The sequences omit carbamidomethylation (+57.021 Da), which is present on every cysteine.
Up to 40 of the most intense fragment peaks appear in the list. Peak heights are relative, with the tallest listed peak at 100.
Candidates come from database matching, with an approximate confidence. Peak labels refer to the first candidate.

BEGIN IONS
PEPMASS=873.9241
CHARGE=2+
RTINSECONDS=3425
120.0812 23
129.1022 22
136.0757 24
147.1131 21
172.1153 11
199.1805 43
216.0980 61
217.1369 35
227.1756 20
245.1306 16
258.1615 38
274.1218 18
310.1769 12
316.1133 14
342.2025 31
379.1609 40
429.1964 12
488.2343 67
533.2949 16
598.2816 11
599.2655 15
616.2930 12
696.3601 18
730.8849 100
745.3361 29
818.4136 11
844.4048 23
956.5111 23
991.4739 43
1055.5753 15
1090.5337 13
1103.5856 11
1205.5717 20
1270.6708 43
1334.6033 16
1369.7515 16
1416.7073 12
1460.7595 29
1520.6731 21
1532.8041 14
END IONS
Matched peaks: 120.0812 is imm(F); 129.1022 is y1-H2O; 147.1131 is y1; 199.1805 is a2; 227.1756 is b2; 316.1133 is internal DAE; 342.2025 is b3; 429.1964 is internal LDAE; 488.2343 is y4; 598.2816 is y5-H2O; 599.2655 is y5-NH3; 616.2930 is y5; 745.3361 is y6; 844.4048 is y7; 991.4739 is y8; 1090.5337 is y9; 1205.5717 is y10; 1334.6033 is y11; 1520.6731 is y13
Best candidate: LLDAEDVFVEQPDEK
Assignment confidence: 0.99
PTMs: none; Molecular formula: C77H119N17O29; Error: -1.3 ppm; Bonds covered: 11 of 14; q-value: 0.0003; Species: Psylliodes chrysocephalus; Precursor neutral mass: 1745.834 Da

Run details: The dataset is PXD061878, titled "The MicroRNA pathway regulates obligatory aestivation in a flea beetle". Sample species: Psylliodes chrysocephalus. Conditions of this sample: material: whole body, adult females (pool of 4). Enzyme: trypsin. The instrument in this experiment was Q Exactive; ions were fragmented by HCD.